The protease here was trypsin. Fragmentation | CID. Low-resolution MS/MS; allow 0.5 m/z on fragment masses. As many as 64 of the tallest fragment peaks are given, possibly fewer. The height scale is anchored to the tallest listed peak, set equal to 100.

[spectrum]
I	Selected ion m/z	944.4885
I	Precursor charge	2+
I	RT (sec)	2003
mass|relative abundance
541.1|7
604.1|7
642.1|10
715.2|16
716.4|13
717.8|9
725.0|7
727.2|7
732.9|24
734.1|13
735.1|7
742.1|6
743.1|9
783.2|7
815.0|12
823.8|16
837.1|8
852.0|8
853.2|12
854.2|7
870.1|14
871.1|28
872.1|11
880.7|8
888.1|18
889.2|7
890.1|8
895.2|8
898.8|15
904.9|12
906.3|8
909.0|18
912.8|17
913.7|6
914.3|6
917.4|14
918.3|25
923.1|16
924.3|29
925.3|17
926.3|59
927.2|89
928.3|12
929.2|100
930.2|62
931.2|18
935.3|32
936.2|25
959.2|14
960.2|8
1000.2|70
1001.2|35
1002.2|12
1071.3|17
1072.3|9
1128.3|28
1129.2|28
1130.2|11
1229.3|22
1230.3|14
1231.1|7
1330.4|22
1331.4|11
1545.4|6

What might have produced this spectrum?
QLTSQTTGAAPVEGETVAK [99%]

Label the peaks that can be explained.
[(541.1, "b5-NH3"), (604.1, "y6"), (642.1, "b6-NH3"), (742.1, "b7-H2O"), (743.1, "b7-NH3"), (823.8, "y17²⁺"), (870.1, "b9-H2O"), (871.1, "b9-NH3"), (872.1, "b9-NH3 M+1"), (888.1, "b9"), (889.2, "b9 M+1"), (929.2, "y9"), (930.2, "y9 M+1"), (935.3, "precursor-H2O²⁺"), (959.2, "b10"), (960.2, "b10 M+1"), (1000.2, "y10"), (1001.2, "y10 M+1"), (1071.3, "y11"), (1072.3, "y11 M+1"), (1128.3, "y12"), (1229.3, "y13"), (1230.3, "y13 M+1"), (1330.4, "y14"), (1331.4, "y14 M+1"), (1545.4, "y16")]

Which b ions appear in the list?
b9 and b10.